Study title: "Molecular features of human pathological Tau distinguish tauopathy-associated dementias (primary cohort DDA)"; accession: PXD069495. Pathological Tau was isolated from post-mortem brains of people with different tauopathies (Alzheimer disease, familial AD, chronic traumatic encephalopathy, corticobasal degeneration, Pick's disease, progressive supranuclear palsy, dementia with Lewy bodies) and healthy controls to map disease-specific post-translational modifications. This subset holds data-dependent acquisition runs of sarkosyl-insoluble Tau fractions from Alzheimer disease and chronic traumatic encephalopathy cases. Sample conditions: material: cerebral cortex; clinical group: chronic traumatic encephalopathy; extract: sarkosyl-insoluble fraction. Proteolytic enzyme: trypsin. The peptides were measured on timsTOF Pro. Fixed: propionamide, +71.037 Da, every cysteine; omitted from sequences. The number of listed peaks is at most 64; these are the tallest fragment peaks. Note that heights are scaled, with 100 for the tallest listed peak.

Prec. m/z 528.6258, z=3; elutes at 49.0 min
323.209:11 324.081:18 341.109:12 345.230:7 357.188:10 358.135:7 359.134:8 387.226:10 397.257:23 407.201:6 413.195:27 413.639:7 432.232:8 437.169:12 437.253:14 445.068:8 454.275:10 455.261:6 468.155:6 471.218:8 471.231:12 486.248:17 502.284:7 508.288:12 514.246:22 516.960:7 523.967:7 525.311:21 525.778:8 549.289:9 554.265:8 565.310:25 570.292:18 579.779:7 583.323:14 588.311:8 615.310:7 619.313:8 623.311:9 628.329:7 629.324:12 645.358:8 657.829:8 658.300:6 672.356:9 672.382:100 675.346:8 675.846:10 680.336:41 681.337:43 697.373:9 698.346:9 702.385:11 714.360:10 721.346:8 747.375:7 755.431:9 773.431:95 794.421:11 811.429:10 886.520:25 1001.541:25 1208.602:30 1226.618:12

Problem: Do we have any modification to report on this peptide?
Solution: No reportable modification.

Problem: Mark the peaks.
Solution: y3 (397.26), y4 (525.31), y5 (672.38), y6 (773.43), y6++ (387.23), y7 (886.52), y8 (1001.54), y9++ (565.31), b4 (455.26), b5 (583.32), b6 (698.35), b7 (811.43), y4-NH3 (508.29), y6-H2O (755.43), y10-NH3 (1226.62), b3-H2O (323.21), b4-H2O (437.25), b6-H2O (680.34), int(NQD) (358.14), int(FQH) (413.20), int(LNQD) (471.22)

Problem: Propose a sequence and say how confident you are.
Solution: QVLNQDLTFQHIK
Probability correct: 0.99

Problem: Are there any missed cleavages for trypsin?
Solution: Zero.

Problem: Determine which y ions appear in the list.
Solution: y3, y4, y5, y6, y7, y8 and y9.

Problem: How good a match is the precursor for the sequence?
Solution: Compared with the calculated m/z (528.6229), the error amounts to +5.6 ppm.

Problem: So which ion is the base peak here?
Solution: That's y5 at m/z 672.382, in other words the last 5 residues (FQHIK), charge 1+.